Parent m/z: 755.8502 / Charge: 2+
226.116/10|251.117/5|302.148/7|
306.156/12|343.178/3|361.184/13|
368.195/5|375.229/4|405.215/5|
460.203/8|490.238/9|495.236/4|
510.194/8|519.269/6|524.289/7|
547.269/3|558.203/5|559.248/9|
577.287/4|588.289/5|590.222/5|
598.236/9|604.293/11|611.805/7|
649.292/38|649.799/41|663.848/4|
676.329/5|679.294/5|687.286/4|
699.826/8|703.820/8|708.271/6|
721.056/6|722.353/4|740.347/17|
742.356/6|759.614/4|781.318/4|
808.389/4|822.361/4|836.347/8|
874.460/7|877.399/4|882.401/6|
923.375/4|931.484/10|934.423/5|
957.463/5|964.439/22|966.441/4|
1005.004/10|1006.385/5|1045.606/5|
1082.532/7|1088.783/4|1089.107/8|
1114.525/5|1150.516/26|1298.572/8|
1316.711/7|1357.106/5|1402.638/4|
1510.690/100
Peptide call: NVFWSHYSDVEK
Confidence in the match: very high, 99%
Mods: none
Chemical formula: C70H95N17O21
Theoretical neutral mass: 1509.6888 Da
Explained intensity: 48%
Bond coverage: 7 of 11
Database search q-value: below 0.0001
Protein match: beta-glucosidase (SAMN05444388_11717, A0A1M5VEF9)
Position in protein: 619-630
Protein's organism: Flavobacterium johnsoniae
Neutral mass: 1509.686 Da
Order not fixed by the main ion series: N1-V2, S8-D9, V10-K12
Fragment annotation: b3-H2O+ 343.178 | b3+ 361.184 | y3+ 375.229 | a4+ 519.269 | b4+ 547.269 | y5+ 577.287 | y10++ 649.292 | y10++ iso1 649.799 | y6+ 740.347 | y7+ 877.399 | b7+ 934.423 | y8+ 964.439 | y9+ 1150.516 | p+ 1510.690

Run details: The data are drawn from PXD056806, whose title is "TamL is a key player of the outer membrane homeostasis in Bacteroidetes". The sample was taken from Flavobacterium johnsoniae. Experimental condition: medium: CYE medium. Enzymatic digestion was performed using trypsin. MS used: timsTOF Pro.